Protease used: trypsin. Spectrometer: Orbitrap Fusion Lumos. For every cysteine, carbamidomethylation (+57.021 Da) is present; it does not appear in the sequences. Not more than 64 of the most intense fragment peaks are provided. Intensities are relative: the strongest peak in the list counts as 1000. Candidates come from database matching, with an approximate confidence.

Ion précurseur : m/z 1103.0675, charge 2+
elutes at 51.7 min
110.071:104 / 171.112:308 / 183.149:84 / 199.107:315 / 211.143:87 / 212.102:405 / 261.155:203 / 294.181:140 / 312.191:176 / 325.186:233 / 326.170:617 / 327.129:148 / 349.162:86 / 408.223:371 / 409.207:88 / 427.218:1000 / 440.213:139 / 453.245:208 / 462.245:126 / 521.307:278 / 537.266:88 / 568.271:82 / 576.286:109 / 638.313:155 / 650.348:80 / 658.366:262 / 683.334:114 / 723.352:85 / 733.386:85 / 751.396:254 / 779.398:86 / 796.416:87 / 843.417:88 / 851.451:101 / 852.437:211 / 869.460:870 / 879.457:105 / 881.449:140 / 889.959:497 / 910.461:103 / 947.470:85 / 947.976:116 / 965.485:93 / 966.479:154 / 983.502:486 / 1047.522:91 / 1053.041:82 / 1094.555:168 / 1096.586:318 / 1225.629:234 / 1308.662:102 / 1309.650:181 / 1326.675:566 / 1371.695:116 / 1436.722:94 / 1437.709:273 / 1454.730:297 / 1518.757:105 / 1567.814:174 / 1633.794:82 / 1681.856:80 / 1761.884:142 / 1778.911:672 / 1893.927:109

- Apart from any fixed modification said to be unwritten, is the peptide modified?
  None to report.

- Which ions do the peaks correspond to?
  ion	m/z
y2+	261.155
y3+	408.223
y4+	521.307
y5+	658.366
y7+	869.460
y8+	983.502
y9+	1096.586
y10+	1225.629
y11+	1326.675
y12+	1454.730
y13+	1567.814
y14+	1681.856
y15+	1778.911
y15++	889.959
y16+	1893.927
y16++	947.470
b2+	199.107
b3+	312.191
b4+	427.218
b6+	638.313
b7+	751.396
b8+	879.457
y7-NH3+	852.437
y8-NH3+	966.479
y11-H2O+	1308.662
y11-NH3+	1309.650
y12-H2O+	1436.722
y12-NH3+	1437.709
y15-NH3+	1761.884
y15-NH3++	881.449
b3-H2O+	294.181
b4-H2O+	409.207
b7-H2O+	733.386
a2+	171.112
parent-NH3++	1094.555
PI-CO internal	183.149
PI internal	211.143
PN internal	212.102
PNL internal	325.186
PID internal	326.170
DPN internal	327.129
PNH internal	349.162
IDPN internal	440.213
PNLQ internal	453.245
PNHL internal	462.245
PIDPN internal	537.266
PIDPNL internal	650.348
PNLQTE internal	683.334
PNHLFN internal	723.352
Imm-H	110.071
y16++ iso1	947.976

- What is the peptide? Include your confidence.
  TPIDPNLQTEINPNHLFNK (prob. 99%)

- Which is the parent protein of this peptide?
  RagB/SusD family nutrient uptake outer membrane protein (CTM46_03475, A0A2D3LMG8), residues 34 to 52; the same sequence is also encoded elsewhere (other genes: 5).

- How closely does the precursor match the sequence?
  theoretical_mz=1103.0686; error=-1.0 ppm.

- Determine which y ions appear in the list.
  y2, y3, y4, y5, y7, y8, y9, y10, y11, y12, y13, y14, y15 and y16.

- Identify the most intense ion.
  Ion: b4+. m/z: 427.218. Corresponds to the first 4 residues (TPID), charge 1+.